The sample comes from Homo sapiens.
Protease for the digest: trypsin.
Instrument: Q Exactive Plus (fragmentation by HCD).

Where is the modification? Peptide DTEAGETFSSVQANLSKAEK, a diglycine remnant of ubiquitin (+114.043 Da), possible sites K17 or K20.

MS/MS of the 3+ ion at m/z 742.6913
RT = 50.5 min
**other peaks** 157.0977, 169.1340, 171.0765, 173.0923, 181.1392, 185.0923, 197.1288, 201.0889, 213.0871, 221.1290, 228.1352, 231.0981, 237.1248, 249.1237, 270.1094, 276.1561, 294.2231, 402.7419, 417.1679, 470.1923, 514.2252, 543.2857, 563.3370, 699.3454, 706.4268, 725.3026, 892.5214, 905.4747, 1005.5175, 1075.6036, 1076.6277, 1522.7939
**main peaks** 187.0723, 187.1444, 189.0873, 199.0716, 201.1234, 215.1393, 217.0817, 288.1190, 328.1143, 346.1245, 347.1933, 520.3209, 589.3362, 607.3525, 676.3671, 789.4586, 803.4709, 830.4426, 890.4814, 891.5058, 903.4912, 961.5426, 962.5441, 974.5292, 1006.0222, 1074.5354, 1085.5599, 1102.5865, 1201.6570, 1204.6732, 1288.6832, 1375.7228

The signal assigned to y2+ at 276.1561 and y3+ at 347.1933 is compatible with K17 and not with K20. Site assignment: K17 (DTEAGETFSSVQANLSK[GG]AEK).

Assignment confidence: 0.99
Ions assigned:
199.07 b2-H2O+
328.11 b3-H2O+
974.53 y8+
189.09 a2+
1102.59 y9+
217.08 b2+
903.49 y7+
676.37 y5+
1375.72 y12+
346.12 b3+
1085.56 y9-NH3+
1288.68 y11+
1201.66 y10+
187.07 int. GE
789.46 y6+
347.19 y3+
288.12 int. GET
589.34 y4+
201.12 int. LS
249.12 int. TF
221.13 int. TF-CO
270.11 int. GET-H2O
417.17 b4+
213.09 int. TE-H2O
201.09 int. EA
231.10 int. TE
543.29 y9-NH3++
1522.79 y13+
173.09 int. EA-CO
228.14 int. VQ
276.16 y2+